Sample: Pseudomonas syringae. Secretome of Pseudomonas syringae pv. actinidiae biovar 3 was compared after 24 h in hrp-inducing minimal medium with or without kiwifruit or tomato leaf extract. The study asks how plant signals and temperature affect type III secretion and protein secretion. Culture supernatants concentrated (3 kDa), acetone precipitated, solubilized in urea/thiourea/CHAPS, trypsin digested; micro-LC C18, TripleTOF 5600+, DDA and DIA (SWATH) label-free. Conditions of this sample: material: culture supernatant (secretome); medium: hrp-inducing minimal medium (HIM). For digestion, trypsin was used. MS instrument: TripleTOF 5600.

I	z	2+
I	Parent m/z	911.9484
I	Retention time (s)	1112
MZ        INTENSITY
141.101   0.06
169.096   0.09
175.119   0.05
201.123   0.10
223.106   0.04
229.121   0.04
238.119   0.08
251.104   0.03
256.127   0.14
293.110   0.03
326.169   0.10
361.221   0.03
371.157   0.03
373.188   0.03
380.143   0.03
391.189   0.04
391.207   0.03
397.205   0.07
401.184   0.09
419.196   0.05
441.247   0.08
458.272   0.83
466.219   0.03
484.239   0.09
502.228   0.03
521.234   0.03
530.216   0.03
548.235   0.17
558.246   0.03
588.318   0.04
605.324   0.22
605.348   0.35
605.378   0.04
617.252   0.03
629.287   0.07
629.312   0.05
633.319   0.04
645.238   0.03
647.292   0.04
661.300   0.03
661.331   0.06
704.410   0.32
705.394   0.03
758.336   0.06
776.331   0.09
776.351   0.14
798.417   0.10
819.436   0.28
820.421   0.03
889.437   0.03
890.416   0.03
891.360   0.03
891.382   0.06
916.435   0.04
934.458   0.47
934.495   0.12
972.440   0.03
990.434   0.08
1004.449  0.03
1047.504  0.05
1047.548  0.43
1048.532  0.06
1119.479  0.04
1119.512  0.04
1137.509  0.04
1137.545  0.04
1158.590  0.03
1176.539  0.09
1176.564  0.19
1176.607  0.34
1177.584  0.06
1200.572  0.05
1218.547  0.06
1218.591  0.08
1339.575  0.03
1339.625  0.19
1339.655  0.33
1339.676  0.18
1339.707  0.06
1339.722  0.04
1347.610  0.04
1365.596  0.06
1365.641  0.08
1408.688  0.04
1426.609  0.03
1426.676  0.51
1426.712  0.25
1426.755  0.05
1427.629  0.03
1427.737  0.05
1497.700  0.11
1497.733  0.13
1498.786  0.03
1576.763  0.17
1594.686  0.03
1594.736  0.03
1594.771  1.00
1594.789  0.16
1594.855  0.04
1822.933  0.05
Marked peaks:
175.12 → y1 +R
361.22 → y3 +SV
458.27 → y4 +P
605.35 → y5 +F
704.41 → y6 +V
819.44 → y7 +D
934.46 → y8 +D
1047.55 → y9 +L
1176.61 → y10 +E
1339.66 → y11 +Y
1426.68 → y12 +S
1497.73 → y13 +A
1594.77 → y14 +P
229.12 → b2 +DL
326.17 → b3 +P
397.21 → b4 +A
484.24 → b5 +S
647.29 → b6 +Y
776.35 → b7 +E
889.44 → b8 +L
1004.45 → b9 +D
1119.48 → b10 +D
1218.55 → b11 +V
1365.64 → b12 +F
441.25 → y4-NH3
588.32 → y5-NH3
916.44 → y8-H2O
1158.59 → y10-H2O
661.33 → y11-H2O^2
1408.69 → y12-H2O
1576.76 → y14-H2O
629.29 → b6-H2O
758.34 → b7-H2O
1347.61 → b12-H2O
201.12 → a2
141.10 → PA-CO internal
169.10 → PA internal
223.11 → SY-CO internal
238.12 → PAS-H2O internal
251.10 → SY internal
256.13 → PAS internal
380.14 → SYE internal
419.20 → PASY internal
548.24 → PASYE internal
Matches:
  DLPASYELDDVFPSVR: 99%
Chemical formula: C82H123N19O28 | Monoisotopic mass: 1821.8785 Da | Precursor error: +2.1 ppm | Observed mass: 1821.882 Da